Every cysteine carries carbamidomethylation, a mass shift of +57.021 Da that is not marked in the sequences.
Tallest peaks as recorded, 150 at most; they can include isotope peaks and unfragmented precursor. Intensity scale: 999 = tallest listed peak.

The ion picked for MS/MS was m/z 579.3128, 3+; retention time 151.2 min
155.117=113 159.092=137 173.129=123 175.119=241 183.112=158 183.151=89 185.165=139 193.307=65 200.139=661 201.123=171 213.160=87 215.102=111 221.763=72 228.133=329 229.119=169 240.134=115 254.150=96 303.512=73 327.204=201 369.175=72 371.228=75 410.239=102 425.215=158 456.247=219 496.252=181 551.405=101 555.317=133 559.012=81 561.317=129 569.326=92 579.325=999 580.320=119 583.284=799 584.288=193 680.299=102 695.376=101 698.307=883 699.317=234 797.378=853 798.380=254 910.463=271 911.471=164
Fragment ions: [(175.12, "y1 +R"), (425.22, "y3 +YS"), (496.25, "y4 +A"), (583.28, "y5 +S"), (698.31, "y6 +D"), (797.38, "y7 +V"), (910.46, "y8 +I"), (228.13, "b2 +NL"), (327.20, "b3 +V"), (456.25, "b4 +E"), (555.32, "b5 +V"), (680.30, "y6-H2O"), (695.38, "b7-H2O"), (200.14, "a2"), (173.13, "SL-CO internal"), (183.11, "SL-H2O internal"), (185.17, "LV-CO internal"), (201.12, "SL internal"), (213.16, "LV internal"), (215.10, "VD internal"), (229.12, "VE internal"), (371.23, "VASL internal"), (584.29, "y5 M+1"), (798.38, "y7 M+1"), (911.47, "y8 M+1")]
Ranking: {"NLVEVASLIVDSAYSR": "99%"}
Monoisotopic mass: 1734.9152 Da | Share of listed intensity explained: 72% | Bonds covered: 11 of 15 | Protein: L-aspartate oxidase (nadB, Q1LJD1) | Position in protein: 483-498 | Species: Cupriavidus metallidurans

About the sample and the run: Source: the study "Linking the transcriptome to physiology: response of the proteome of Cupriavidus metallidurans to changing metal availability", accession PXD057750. organism=Cupriavidus metallidurans CH34. Peptides were produced with trypsin as the protease. The measurements used Orbitrap Exploris 480 as the mass spectrometer and HCD for fragmentation.